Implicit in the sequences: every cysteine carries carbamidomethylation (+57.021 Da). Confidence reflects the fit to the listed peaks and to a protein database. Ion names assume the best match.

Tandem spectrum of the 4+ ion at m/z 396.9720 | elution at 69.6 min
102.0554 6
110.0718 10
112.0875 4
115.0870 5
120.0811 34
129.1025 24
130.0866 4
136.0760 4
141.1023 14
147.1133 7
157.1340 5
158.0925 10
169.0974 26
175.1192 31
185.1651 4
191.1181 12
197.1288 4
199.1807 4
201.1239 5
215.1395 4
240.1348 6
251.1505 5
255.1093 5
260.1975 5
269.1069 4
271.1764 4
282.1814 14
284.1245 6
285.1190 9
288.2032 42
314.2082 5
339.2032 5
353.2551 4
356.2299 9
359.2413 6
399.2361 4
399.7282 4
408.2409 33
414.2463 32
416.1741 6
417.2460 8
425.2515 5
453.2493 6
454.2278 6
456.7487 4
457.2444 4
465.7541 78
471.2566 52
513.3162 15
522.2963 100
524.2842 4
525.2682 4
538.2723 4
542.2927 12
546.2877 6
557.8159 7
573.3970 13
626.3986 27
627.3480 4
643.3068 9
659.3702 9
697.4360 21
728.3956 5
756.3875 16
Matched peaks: y1 (175.1192), y2 (288.2032), y3 (417.2460), y4 (546.2877), y5 (659.3702), y6^2 (408.2409), y7^2 (465.7541), y8^2 (522.2963), y9^2 (557.8159), b3 (356.2299), b4 (471.2566), b5 (542.2927), y1-NH3 (158.0925), y2-NH3 (271.1764), y3-H2O (399.2361), y6-NH3^2 (399.7282), y7-H2O^2 (456.7487), y7-NH3^2 (457.2444), b3-NH3 (339.2032), b4-H2O (453.2493), b4-NH3 (454.2278), b5-H2O (524.2842), b5-NH3 (525.2682), imm(E) (102.0554), imm(R-NH3) (112.0875)
Assignment: KLNDALDRLEELR
Estimated probability: 99%
Calculated mass: 1583.8631 Da
Precursor error: -2.7 ppm
Share of listed intensity explained: 54%
Species: Homo sapiens
Precursor neutral mass: 1583.859 Da
Order not fixed by the main ion series: K1-N3

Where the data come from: The sample was taken from Homo sapiens. Sample details: material: bladder tissue; method: LC-MS/MS, Q Exactive HF. Cleaved with trypsin. Fragmentation technique: HCD.